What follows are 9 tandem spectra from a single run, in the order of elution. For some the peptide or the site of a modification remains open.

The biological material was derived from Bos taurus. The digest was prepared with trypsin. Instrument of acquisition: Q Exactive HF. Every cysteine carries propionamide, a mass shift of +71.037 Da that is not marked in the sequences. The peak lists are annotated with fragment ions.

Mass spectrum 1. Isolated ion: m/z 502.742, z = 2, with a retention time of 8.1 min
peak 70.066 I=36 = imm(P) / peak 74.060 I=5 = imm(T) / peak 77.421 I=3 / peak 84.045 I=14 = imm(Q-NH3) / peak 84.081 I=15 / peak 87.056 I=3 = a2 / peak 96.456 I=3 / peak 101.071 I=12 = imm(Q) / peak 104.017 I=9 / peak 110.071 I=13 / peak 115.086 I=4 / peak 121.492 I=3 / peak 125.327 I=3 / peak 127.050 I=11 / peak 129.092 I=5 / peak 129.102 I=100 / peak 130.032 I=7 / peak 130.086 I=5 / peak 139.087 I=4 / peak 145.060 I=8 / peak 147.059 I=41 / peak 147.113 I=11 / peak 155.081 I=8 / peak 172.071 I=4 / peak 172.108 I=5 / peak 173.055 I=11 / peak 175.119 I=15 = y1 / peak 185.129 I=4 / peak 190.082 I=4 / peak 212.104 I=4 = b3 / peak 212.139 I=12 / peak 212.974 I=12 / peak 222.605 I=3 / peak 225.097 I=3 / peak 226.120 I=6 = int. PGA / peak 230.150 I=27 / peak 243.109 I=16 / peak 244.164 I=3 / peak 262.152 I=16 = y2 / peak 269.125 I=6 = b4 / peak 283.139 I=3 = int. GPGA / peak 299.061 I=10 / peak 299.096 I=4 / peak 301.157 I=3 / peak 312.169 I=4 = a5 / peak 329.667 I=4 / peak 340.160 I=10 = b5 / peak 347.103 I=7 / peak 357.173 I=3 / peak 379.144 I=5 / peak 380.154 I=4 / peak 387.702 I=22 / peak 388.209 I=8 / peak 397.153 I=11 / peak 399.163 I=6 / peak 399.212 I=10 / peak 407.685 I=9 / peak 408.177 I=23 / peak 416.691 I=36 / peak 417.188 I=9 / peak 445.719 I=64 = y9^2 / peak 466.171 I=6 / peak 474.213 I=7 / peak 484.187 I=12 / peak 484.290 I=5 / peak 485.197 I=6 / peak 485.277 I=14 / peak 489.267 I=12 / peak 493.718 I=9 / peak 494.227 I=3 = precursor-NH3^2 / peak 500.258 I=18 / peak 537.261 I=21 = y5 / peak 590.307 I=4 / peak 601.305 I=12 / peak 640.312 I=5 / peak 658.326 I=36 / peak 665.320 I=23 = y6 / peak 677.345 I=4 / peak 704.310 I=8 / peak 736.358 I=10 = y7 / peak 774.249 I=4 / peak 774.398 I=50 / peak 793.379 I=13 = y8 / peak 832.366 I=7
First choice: GGPGAQSTSSR (high)
From protein: Abscission/NoCut checkpoint regulator (ZFYVE19, A0A3Q1M5L8); Location: 264-274

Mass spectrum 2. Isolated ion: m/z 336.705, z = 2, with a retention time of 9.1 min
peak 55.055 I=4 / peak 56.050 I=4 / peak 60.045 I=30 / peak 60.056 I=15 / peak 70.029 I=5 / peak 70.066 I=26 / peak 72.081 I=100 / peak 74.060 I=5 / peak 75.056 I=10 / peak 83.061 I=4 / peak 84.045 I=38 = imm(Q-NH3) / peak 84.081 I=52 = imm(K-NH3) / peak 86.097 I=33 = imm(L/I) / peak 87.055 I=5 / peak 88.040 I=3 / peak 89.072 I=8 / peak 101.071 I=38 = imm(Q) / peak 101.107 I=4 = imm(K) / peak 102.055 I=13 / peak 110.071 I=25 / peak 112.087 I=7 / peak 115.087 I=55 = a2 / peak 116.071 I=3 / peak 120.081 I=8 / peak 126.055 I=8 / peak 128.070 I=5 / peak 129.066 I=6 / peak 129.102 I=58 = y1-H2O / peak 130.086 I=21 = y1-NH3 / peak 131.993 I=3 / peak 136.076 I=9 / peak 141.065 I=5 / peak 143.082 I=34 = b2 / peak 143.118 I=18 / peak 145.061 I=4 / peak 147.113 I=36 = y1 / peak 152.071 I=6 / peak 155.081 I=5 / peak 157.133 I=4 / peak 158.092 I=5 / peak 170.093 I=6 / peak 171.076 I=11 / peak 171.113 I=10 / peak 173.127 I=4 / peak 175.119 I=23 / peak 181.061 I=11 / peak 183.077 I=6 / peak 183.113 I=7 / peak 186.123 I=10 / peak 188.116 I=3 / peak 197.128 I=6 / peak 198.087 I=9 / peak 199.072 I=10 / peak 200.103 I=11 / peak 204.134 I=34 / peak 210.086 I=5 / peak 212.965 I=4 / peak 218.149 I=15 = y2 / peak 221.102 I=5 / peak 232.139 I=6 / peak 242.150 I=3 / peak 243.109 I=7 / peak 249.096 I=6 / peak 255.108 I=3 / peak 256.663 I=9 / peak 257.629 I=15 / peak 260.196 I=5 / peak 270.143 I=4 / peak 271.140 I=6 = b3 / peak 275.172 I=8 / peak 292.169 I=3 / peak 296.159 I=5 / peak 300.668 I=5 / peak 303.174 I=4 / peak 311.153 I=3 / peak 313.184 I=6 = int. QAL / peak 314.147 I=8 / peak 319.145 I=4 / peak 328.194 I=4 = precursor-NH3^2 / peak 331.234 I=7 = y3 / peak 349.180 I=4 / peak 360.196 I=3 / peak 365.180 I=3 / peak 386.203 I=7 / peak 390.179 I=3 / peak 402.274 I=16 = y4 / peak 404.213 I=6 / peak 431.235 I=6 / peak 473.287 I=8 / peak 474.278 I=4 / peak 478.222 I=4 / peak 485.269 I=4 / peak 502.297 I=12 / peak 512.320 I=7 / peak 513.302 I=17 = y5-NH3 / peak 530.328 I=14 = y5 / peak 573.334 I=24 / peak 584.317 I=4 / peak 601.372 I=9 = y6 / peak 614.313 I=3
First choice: AAQALAK (high)
From protein: Protein unc-45 homolog A (UNC45A, A0AAA9T3T4); Location: 854-860

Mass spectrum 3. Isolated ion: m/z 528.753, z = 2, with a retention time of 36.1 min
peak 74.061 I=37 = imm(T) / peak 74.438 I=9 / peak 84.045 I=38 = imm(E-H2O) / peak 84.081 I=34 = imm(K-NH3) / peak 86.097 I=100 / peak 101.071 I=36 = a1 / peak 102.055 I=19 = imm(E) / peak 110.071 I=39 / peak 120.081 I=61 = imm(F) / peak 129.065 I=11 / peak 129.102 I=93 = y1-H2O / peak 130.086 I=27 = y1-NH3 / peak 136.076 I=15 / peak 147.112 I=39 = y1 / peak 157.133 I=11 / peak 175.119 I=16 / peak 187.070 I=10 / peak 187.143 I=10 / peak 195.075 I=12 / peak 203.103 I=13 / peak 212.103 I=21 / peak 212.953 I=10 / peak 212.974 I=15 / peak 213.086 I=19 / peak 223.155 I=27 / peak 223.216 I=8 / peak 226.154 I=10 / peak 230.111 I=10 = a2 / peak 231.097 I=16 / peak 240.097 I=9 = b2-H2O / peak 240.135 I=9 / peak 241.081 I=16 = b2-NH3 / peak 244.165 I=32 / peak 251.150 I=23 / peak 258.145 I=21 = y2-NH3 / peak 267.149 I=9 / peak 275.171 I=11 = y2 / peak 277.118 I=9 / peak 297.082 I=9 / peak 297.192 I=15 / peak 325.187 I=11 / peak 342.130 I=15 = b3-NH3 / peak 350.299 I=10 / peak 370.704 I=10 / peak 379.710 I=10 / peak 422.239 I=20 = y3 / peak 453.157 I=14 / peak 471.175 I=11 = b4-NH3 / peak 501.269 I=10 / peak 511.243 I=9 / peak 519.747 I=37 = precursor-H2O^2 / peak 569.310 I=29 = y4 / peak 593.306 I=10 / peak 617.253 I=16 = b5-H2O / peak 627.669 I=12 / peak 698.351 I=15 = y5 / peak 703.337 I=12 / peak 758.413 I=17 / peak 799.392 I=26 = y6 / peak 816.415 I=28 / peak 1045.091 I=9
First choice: QETEFFQK (high)
From protein: Antigen peptide transporter 1 (TAP1, A6QPZ6); Location: 271-278

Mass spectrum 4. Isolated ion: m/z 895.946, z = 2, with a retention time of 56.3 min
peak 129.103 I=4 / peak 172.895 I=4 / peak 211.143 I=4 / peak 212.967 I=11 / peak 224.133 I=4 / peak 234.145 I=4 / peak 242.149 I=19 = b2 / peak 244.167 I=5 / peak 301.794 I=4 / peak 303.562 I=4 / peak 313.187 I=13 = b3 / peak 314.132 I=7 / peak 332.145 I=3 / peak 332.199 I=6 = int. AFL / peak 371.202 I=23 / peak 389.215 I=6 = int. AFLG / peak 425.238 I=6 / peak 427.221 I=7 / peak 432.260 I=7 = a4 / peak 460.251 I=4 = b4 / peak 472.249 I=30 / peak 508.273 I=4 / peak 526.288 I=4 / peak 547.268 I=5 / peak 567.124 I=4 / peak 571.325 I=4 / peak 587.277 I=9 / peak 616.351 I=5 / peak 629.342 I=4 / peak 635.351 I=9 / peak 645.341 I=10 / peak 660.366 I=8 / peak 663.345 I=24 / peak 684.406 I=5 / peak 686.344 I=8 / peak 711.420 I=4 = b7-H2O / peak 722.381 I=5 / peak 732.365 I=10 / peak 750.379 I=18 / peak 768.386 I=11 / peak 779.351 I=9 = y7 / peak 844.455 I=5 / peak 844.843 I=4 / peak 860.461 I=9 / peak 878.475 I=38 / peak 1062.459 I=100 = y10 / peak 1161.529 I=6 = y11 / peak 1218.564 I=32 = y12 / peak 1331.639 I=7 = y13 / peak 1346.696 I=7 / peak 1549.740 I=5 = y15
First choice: LQAFLGVPGEGQGCTSR (fairly high)

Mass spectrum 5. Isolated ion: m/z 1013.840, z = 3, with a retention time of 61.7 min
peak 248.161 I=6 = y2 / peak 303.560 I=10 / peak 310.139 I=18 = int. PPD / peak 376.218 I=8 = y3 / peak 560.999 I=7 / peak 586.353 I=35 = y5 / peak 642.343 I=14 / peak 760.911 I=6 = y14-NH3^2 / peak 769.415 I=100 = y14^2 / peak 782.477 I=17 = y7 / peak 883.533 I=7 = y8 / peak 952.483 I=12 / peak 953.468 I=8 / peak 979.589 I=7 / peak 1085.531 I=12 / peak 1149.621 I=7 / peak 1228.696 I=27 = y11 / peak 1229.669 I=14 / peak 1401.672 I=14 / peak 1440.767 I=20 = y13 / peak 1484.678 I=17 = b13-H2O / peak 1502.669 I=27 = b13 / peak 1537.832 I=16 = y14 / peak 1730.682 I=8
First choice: SNCDQLEKPSVETPPDPTFTPVPIQTK (fairly high)

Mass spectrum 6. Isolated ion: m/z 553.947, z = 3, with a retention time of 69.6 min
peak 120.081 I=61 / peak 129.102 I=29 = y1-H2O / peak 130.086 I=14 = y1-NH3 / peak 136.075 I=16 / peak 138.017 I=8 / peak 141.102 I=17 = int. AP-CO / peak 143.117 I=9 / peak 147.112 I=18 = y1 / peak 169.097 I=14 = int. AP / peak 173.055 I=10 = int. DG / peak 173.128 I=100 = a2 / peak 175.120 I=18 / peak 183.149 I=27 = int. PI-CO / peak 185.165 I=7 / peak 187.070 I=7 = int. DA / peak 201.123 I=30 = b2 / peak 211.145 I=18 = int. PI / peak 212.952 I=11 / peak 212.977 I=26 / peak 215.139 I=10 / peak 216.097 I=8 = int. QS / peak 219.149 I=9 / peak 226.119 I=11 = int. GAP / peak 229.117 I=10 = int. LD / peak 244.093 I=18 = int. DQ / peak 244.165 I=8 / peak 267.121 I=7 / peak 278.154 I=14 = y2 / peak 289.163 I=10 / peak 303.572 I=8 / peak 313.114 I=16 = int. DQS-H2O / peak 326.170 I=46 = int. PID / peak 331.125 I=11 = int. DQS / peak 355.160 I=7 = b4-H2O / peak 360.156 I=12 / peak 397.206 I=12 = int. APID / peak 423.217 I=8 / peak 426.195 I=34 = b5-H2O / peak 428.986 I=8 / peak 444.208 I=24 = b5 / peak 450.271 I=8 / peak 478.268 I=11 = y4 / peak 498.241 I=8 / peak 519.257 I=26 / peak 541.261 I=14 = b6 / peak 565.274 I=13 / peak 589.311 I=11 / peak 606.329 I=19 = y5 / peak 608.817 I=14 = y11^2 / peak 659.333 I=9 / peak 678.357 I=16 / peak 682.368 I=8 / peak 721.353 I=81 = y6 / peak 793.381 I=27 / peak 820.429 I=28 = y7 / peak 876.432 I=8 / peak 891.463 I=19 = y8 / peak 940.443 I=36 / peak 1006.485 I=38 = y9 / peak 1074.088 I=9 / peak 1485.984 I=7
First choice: SLDGAPIDAVDQSLMK (high)
From protein: Protein 4.1 (EPB41L2, A0A3Q1LWK1); Location: 538-553

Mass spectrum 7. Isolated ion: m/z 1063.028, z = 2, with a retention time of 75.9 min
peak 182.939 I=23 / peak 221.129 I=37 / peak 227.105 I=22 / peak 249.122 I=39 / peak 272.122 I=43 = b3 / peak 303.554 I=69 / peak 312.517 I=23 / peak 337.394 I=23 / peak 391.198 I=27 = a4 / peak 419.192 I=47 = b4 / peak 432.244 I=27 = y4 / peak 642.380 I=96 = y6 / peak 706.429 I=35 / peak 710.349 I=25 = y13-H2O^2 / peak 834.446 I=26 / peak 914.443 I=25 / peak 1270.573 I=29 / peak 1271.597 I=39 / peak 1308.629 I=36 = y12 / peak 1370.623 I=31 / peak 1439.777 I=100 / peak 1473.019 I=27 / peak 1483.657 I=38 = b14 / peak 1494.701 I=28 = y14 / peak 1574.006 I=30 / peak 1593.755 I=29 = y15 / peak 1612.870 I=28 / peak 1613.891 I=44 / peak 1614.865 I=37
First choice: DVGFIVGEGEDHDIPIGIDK (fairly high)
From protein: peptidylprolyl isomerase (FKBP5, G3MXV0); Location: 185-204

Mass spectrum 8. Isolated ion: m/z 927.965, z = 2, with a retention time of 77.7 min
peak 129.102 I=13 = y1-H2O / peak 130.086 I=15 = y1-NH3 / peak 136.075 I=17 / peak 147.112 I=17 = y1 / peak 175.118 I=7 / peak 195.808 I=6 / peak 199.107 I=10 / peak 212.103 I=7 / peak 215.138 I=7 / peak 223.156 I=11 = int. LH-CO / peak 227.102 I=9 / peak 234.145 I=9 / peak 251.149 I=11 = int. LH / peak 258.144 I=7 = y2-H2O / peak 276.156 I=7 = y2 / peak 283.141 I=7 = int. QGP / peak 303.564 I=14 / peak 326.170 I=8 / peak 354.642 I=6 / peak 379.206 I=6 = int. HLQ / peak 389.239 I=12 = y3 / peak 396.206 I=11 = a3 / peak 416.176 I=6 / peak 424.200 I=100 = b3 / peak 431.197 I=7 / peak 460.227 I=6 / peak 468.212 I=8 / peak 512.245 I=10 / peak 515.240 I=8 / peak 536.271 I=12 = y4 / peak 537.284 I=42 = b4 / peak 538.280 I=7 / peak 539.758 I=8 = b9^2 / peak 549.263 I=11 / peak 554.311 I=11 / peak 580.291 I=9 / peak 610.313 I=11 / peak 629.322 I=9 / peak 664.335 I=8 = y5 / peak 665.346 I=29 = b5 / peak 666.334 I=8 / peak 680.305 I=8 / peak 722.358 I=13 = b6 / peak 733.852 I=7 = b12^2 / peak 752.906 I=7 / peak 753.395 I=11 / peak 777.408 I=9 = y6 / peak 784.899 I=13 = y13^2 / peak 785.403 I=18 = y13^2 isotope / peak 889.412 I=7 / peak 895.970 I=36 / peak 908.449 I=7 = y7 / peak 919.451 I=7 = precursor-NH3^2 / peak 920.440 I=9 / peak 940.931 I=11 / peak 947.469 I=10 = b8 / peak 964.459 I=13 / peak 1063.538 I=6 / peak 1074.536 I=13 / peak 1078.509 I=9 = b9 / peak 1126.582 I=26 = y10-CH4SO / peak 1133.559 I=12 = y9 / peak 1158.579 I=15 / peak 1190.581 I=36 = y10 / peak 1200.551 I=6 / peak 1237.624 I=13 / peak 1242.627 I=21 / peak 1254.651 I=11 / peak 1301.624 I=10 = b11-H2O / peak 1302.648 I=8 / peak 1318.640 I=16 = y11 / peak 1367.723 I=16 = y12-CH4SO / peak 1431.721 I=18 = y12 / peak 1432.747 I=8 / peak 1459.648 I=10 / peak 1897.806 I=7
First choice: (+42.01)-MLHLQGPQMLQM(+15.99)LEK (high)

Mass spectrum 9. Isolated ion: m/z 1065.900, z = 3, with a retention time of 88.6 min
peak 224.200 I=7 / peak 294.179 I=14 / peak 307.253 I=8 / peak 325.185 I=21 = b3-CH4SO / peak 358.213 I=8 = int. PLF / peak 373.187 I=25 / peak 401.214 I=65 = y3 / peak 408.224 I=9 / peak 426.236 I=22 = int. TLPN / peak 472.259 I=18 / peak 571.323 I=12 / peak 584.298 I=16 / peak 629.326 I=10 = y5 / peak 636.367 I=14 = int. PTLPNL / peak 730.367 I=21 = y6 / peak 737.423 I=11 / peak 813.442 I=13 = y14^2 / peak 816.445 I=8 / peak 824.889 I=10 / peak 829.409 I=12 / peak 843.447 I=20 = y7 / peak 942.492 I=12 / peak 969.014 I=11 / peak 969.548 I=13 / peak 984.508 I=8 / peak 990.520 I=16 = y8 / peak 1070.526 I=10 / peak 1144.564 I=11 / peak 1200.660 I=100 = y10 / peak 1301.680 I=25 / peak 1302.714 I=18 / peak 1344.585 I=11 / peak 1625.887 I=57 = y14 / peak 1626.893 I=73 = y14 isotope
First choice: M(+15.99)IQVVDEIDSIPTLPNLTPLFITIDPER (medium) or MIQVVDEIDSIP(+15.99)TLPNLTPLFITIDPER (very low)
From protein: Protein SCO1 homolog, mitochondrial (SCO1, A1A4J8); Location: 184-211